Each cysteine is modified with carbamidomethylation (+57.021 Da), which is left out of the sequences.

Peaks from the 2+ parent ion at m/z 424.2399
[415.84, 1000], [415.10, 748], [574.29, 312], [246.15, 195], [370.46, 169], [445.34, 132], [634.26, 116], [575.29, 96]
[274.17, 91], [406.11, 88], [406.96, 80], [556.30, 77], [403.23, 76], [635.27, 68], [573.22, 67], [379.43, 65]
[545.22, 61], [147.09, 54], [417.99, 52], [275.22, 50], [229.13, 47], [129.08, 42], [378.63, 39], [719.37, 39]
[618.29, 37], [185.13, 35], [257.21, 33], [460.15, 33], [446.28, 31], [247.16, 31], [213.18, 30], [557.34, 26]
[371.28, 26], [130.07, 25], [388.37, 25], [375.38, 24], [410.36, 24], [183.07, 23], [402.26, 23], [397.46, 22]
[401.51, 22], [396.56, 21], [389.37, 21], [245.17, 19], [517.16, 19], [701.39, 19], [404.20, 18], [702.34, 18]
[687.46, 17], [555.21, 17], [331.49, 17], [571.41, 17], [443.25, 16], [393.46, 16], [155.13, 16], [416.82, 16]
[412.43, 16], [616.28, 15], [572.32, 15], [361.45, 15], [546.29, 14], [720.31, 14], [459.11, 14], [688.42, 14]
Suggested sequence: CLEGIKK
Conf.: 99%
PTMs: only the fixed ones; Calculated mass: 846.4633 Da; Intensity explained: 43%; Bond coverage: 5 of 6; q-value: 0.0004; Observed mass: 846.465 Da; Order not shown by the fragments: C1-L2
Labelled peaks: 147.09 y1 | 275.22 y2 | 388.37 y3 | 445.34 y4 | 574.29 y5 | 274.17 b2 | 403.23 b3 | 460.15 b4 | 573.22 b5 | 129.08 y1-H2O | 246.15 a2 | 415.10 prec-H2O^2 | 404.20 b3+i | 446.28 y4+i | 575.29 y5+i

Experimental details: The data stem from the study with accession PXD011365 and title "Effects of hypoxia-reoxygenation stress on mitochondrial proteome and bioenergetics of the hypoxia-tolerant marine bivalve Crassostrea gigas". The analysed material came from Magallana gigas. Experimental condition: material: gill mitochondria; extract: phosphoprotein-enriched mitochondrial proteins. Digestion: trypsin. Expect fragment mass errors of up to 0.5 m/z.